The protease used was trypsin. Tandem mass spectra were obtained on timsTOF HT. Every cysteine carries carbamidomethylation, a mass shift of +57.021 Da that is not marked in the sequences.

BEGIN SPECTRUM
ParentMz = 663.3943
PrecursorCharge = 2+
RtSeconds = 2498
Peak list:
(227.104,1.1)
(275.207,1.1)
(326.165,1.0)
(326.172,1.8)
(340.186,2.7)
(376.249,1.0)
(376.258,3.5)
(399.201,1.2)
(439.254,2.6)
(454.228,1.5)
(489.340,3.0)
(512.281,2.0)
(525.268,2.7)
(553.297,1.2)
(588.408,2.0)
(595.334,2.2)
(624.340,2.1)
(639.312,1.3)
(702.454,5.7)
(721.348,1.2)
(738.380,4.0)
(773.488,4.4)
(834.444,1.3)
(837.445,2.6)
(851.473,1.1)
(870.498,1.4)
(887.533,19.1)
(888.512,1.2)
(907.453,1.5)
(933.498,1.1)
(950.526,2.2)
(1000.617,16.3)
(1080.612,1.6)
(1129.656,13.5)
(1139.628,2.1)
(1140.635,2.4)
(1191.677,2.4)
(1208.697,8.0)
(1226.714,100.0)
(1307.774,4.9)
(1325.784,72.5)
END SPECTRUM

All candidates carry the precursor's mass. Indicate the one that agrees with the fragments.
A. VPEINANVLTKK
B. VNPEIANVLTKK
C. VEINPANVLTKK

Result: A, VPEINANVLTKK. Matched b and y ion counts: 17 for A, 12 for B and 12 for C.

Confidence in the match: high
Peak assignments: 227.10 is internal PE, 275.21 is y2, 326.17 is b3, 340.19 is internal PEI, 376.26 is y3, 399.20 is internal NANV, 439.25 is b4, 454.23 is internal PEIN, 489.34 is y4, 525.27 is internal PEINA, 553.30 is b5, 588.41 is y5, 624.34 is b6, 639.31 is internal PEINAN, 702.45 is y6, 721.35 is b7-NH3, 738.38 is b7, 773.49 is y7, 837.45 is b8, 870.50 is y8-NH3, 887.53 is y8, 933.50 is b9-NH3, 950.53 is b9, 1000.62 is y9, 1129.66 is y10, 1208.70 is y11-H2O, 1226.71 is y11, 1325.78 is p